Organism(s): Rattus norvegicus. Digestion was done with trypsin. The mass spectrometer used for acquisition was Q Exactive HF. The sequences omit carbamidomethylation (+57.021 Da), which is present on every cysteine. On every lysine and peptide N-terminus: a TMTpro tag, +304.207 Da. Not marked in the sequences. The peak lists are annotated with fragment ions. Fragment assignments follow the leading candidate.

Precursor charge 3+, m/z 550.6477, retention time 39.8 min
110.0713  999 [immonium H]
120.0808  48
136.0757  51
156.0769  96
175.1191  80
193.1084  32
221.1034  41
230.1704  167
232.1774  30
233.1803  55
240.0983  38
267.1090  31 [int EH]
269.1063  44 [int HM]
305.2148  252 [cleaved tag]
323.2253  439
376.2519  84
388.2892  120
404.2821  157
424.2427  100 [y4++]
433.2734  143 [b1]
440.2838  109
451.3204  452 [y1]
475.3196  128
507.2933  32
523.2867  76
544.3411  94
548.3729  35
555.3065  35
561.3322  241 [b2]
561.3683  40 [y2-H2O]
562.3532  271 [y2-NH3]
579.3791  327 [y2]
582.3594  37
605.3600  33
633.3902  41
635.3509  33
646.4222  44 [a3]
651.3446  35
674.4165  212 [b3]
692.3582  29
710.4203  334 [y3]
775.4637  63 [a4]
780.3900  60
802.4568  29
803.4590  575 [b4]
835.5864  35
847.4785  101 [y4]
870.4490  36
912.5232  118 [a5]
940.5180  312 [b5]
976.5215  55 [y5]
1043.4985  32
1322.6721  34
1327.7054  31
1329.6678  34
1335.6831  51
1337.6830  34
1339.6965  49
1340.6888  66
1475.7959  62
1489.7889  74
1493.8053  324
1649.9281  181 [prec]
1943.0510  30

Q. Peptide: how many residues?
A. Peptide length = 8 residues.

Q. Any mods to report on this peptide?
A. No, nothing to report.

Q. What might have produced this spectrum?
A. QQLEHMQK [very high]